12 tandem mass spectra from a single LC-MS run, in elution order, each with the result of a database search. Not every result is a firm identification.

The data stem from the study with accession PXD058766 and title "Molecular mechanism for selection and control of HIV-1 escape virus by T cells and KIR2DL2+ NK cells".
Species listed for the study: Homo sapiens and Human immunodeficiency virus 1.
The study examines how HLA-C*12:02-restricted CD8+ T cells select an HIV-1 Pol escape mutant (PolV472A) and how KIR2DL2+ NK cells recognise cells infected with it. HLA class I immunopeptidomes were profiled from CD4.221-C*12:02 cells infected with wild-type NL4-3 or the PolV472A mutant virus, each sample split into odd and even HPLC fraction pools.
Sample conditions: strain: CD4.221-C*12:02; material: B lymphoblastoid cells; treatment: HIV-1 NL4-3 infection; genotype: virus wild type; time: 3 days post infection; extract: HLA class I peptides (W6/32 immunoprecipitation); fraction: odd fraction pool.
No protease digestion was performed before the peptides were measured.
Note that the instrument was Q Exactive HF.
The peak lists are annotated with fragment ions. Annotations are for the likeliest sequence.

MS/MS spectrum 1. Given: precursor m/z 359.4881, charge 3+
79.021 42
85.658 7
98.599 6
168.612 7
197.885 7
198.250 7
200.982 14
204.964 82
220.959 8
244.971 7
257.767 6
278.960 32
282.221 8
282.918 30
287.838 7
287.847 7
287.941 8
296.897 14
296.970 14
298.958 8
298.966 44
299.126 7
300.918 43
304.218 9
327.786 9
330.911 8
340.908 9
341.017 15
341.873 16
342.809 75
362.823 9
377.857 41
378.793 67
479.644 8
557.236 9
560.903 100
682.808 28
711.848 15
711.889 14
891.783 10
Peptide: no confident match

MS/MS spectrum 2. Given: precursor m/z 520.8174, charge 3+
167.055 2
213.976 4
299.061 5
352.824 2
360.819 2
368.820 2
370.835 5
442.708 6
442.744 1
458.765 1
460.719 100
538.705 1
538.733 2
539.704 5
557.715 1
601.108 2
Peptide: not identified

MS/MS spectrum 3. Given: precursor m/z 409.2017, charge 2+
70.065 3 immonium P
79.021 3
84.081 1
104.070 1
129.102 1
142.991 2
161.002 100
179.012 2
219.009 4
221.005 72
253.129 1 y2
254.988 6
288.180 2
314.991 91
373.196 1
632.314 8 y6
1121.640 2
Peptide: GGAPGPQPH, 30%

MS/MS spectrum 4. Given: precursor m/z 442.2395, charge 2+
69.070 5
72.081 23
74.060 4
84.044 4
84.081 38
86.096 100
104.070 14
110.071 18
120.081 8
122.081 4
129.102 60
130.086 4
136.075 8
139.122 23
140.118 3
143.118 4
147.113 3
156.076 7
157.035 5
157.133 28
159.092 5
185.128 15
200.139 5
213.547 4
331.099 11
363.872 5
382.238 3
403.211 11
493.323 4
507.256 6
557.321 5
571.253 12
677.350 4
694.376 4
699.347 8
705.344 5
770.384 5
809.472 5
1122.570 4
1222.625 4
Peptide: unknown

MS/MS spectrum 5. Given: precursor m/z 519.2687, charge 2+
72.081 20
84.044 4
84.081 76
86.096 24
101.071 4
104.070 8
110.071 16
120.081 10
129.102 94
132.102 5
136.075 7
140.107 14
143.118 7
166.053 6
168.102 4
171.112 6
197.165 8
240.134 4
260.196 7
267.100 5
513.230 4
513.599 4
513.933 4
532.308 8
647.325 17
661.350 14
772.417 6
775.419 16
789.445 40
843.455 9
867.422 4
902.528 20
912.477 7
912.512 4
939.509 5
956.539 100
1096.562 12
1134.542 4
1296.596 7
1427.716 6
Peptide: unassigned

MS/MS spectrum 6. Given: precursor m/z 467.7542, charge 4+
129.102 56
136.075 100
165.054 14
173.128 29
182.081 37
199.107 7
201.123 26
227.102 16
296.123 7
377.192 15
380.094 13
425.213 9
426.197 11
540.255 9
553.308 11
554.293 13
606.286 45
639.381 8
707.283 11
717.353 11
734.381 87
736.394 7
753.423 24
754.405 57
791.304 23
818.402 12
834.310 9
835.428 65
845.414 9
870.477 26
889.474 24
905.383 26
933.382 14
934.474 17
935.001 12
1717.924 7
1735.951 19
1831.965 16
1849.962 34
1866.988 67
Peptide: unknown
Some peaks fit a peptide that may have been co-isolated: VTKPVGGNY, 2+, precursor 467.75. Ions: 182.081 y1, 201.123 b2, 296.123 y2, 606.286 y6, 639.381 b7, 734.381 y7, 753.423 b8, 835.428 y8

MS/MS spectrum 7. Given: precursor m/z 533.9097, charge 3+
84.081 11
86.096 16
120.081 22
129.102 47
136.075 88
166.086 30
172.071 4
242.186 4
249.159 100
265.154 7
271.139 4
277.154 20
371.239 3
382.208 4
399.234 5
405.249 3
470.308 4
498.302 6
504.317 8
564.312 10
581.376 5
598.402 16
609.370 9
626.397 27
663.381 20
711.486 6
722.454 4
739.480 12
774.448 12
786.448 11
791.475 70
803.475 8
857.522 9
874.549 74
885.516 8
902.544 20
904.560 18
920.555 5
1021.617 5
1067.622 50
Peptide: unknown
Some peaks fit a peptide that may have been co-isolated: YLKVKGNVF, 2+, precursor 534.32. Ions: 166.086 y1, 265.154 y2, 277.154 b2, 405.249 b3, 504.317 b4, 564.312 y5, 663.381 y6, 791.475 y7, 803.475 b7, 902.544 b8, 904.560 y8

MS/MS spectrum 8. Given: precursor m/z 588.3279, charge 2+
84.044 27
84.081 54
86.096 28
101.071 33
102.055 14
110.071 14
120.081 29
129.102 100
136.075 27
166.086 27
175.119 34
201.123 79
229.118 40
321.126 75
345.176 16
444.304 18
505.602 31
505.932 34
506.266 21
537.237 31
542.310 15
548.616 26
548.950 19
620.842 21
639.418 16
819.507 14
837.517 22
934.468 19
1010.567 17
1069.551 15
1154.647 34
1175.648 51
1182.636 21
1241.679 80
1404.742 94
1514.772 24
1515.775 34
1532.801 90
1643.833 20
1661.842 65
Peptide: none found

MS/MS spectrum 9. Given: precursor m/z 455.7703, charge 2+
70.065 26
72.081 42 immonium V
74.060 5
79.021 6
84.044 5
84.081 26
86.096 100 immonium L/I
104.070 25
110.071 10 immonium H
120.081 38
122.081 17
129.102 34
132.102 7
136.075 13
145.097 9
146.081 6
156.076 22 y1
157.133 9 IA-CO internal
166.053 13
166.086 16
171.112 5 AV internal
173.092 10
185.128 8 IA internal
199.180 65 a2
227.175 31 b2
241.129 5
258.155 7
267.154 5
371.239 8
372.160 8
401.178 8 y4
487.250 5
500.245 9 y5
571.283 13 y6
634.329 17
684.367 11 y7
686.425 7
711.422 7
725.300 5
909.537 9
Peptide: IIIAVSSAH, 95%

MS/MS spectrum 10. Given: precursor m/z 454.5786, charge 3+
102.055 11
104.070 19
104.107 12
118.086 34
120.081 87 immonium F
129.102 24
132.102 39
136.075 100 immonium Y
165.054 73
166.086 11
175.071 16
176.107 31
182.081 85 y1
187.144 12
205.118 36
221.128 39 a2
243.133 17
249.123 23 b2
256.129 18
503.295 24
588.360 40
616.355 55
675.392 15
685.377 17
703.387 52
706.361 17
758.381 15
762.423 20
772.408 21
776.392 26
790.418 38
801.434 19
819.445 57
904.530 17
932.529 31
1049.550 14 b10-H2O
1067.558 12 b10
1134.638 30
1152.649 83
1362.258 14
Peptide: FTIGRKGYGSIY, 90%

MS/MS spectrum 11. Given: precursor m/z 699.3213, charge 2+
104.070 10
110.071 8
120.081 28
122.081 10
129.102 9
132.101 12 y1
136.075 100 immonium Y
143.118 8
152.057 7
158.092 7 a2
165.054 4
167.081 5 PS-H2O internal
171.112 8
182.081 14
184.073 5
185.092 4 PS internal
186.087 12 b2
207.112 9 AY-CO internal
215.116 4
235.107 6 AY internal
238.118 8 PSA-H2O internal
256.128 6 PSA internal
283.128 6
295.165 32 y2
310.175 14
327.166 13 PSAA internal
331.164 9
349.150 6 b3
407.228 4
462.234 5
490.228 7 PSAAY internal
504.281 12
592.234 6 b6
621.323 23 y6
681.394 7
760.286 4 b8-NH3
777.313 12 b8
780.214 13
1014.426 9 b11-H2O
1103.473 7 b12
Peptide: NAYDGAGQPSAAYL, 90%

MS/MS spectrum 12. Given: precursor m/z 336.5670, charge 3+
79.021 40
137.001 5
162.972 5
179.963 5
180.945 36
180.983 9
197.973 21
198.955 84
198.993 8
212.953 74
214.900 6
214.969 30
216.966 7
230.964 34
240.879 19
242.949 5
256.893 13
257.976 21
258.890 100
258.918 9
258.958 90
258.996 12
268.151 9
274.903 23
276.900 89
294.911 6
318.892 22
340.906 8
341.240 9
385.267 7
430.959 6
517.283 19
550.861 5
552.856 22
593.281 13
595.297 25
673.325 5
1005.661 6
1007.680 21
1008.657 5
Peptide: no reliable match